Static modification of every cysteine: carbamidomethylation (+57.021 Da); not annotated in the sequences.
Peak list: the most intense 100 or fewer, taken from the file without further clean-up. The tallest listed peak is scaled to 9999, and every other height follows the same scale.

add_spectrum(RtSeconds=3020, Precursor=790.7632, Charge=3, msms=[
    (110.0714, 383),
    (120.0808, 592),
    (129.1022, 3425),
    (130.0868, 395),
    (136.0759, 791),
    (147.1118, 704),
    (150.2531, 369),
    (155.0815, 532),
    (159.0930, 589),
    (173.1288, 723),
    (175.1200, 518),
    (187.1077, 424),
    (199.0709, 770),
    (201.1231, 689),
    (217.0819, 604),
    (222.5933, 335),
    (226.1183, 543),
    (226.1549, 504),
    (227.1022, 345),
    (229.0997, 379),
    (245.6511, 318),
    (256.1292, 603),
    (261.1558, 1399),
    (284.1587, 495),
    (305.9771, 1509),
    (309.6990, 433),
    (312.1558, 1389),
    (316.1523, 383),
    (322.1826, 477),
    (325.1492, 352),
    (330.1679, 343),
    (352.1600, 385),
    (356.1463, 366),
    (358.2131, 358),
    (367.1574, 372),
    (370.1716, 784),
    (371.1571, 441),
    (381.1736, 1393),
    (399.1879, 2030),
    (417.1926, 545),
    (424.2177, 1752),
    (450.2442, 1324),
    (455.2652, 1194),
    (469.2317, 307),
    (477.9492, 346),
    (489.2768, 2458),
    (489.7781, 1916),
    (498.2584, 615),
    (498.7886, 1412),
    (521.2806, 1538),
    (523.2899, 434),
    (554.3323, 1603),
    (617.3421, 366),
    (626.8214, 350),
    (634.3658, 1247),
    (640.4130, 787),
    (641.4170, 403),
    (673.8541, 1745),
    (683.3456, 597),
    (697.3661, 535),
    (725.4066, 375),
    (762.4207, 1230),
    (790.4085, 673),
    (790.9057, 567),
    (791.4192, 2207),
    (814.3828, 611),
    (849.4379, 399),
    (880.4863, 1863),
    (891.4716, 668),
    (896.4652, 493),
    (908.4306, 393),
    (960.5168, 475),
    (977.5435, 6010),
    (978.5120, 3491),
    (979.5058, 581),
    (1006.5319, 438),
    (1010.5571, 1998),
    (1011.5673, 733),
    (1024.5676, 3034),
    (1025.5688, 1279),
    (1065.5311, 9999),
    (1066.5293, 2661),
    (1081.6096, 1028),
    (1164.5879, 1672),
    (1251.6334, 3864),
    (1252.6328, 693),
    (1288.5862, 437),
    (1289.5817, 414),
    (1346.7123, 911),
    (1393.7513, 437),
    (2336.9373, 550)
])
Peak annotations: 147.1118 (y1+ +K); 261.1558 (y2+ +N); 424.2177 (y3+ +Y); 523.2899 (y4+ +V); 880.4863 (y7+ +PFL); 977.5435 (y8+ +P); 489.2768 (y8++); 1346.7123 (y12+); 673.8541 (y12++); 226.1549 (b2+ +KP); 725.4066 (b6+); 1024.5676 (b9+ +DLA); 1393.7513 (b13+); 697.3661 (b13++); 129.1022 (y1-H2O+); 130.0868 (y1-NH3+); 960.5168 (y8-NH3+); 226.1183 (int APG); 256.1292 (int PGT); 356.1463 (int PEE); 358.2131 (int PFL); 370.1716 (int PGTN); 455.2652 (int PPFL); 469.2317 (int PEEL); 554.3323 (int PPFLV); 120.0808 (Imm-F); 136.0759 (Imm-Y); 489.7781 (y8++ iso1); 1025.5688 (b9+ iso1)
Candidate: KPEELKDLAPGTNPPFLVYNK (confidence 0.90)
Modifications: none | Monoisotopic mass: 2369.2631 Da | Share of listed intensity explained: 37% | Cleavages seen: 9 of 20 | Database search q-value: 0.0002 | Taxon: Homo sapiens | Observed mass: 2369.268 Da | Order not fixed by the main ion series: K1-P2, E3-K6, D7-A9, P10-N13, P15-L17
Likely also present: ESISVSSEQLAQFR (2+, m/z 790.90): 175.1200 (y1+); 217.0819 (b2+); 330.1679 (b3+); 450.2442 (y3+); 521.2806 (y4+); 634.3658 (y5+); 762.4207 (y6+); 891.4716 (y7+); 1065.5311 (y9+); 1251.6334 (y11+)

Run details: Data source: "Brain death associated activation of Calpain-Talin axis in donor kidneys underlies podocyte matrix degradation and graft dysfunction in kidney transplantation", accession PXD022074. Source organism: Homo sapiens. The sample: run type: fraction series; material: kidney cortex biopsy, pooled; fraction: gel slice 17. Digestion enzyme: trypsin. The measurements were made on Q Exactive HF.